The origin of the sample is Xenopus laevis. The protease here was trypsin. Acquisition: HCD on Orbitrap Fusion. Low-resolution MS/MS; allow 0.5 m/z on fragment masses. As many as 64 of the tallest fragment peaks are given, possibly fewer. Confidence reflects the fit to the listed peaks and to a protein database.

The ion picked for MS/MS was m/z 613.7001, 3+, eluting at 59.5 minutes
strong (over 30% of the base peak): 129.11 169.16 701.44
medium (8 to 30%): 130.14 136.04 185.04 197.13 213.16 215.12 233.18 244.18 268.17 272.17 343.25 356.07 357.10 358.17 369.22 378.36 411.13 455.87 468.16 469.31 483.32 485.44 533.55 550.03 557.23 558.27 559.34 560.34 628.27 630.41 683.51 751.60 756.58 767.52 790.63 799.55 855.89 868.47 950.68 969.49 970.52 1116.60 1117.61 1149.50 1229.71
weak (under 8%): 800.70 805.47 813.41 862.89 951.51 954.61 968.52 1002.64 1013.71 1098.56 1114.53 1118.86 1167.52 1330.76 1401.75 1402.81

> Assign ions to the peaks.
701.44: y13^2+; 559.34: y5; 1116.60: y10; 799.55: y15^2+; 1117.61: y10 isotope; 868.47: y8; 630.41: y6; 969.49: y9; 533.55: y15^3+; 767.52: y7; 468.16: y13^3+; 1229.71: y11; 215.12: y2-NH3; 790.63: y15-H2O^2+; 970.52: y9 isotope; 855.89: y16^2+; 485.44: y9^2+; 1402.81: y13 isotope; 1330.76: y12; 954.61: b9-NH3; 1401.75: y13; 1098.56: y10-H2O

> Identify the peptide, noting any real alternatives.
1. KLPVATIFTTHATLLGR (prob. 99%)

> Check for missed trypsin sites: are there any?
Yes, 1; the enzyme did not cut after K1.